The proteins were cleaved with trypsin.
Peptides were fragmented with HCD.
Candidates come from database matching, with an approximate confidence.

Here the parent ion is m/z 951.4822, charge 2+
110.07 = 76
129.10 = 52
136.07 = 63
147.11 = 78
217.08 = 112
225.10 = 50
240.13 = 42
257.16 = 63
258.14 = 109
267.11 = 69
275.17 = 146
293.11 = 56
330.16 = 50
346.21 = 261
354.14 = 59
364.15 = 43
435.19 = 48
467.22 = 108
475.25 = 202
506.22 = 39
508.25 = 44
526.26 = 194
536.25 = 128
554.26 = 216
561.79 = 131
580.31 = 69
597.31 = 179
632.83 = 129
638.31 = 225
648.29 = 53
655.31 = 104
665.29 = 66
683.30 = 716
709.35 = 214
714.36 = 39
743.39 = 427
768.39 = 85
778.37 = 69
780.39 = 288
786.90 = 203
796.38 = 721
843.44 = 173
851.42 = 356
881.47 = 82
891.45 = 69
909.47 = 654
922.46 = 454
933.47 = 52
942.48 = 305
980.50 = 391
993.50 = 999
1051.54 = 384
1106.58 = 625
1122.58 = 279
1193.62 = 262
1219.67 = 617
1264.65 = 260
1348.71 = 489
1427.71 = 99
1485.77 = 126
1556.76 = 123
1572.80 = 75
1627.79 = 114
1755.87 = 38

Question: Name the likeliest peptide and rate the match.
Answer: SELSHELIAAAAAYEAQK (firm, 99%)

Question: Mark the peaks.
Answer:
mz,ion
993.50,y10
796.38,b7
683.30,b6
909.47,b8
1106.58,y11
1219.67,y12
1348.71,y13
922.46,y9
743.39,y14 2+
980.50,b9
1051.54,b10
851.42,y8
942.48,precursor-H2O 2+
780.39,y7
1122.58,b11
1193.62,b12
346.21,y3
1264.65,b13
638.31,y5
554.26,b5
709.35,y6
786.90,y15 2+
475.25,y4
526.26,a5
597.31,b12 2+
843.44,y16 2+
275.17,y2
561.79,b11 2+
632.83,b13 2+
536.25,b5-H2O
1485.77,y14
1556.76,b15
1627.79,b16
217.08,b2
258.14,y2-NH3
467.22,internal ELSH
655.31,a6
1427.71,b14
768.39,a7
881.47,a8
147.11,y1
110.07,immonium H
1572.80,y15
267.11,internal HE
778.37,b7-H2O
891.45,b8-H2O
665.29,b6-H2O
136.07,immonium Y
257.16,y2-H2O
354.14,internal SHE
293.11,internal YE
129.10,y1-H2O
330.16,b3
225.10,internal SH
435.19,internal AAYE
364.15,internal AYE
714.36,b14 2+

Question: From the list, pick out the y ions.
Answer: y1, y2, y3, y4, y5, y6, y7, y8, y9, y10, y11, y12, y13, y14, y15 and y16.